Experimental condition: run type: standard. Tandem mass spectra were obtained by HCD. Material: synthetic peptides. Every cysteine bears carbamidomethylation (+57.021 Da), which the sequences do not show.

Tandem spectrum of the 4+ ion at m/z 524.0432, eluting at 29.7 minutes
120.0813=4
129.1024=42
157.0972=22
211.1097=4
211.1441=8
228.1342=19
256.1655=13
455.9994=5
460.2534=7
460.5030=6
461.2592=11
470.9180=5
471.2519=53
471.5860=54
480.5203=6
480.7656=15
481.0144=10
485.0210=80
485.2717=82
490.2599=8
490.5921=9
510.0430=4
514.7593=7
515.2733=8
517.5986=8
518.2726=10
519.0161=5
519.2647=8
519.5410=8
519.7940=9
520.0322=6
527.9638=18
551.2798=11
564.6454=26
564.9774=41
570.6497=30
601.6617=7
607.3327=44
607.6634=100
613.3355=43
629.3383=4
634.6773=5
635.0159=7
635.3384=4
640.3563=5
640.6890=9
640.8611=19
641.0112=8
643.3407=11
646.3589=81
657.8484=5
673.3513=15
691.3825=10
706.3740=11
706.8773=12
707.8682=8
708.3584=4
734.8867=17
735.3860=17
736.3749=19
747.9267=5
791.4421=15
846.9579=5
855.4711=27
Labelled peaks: 640.8611 (y10++); 691.3825 (y11++ +T); 461.2592 (y11+++); 747.9267 (y12++ +L); 791.4421 (y13++ +S); 527.9638 (y13+++); 855.4711 (y14++ +Q); 570.6497 (y14+++); 613.3355 (y15+++ +Q); 460.2534 (y15++++); 646.3589 (y16+++ +V); 485.0210 (y16++++); 157.0972 (b2 +GV); 256.1655 (b3 +V); 846.9579 (y14-NH3++); 515.2733 (b10-H2O++); 129.1024 (a2); 519.5410 (p-H2O++++); 460.5030 (y15++++ isotope); 485.2717 (y16++++ isotope); 519.7940 (p-H2O++++ isotope)
What it could be:
* GVVQQSLTPHWGHRLHLK, 0.90
Modified residues: none; Molecular formula: C95H149N31O23; Monoisotopic mass: 2092.1443 Da; Precursor mass error: -0.3 ppm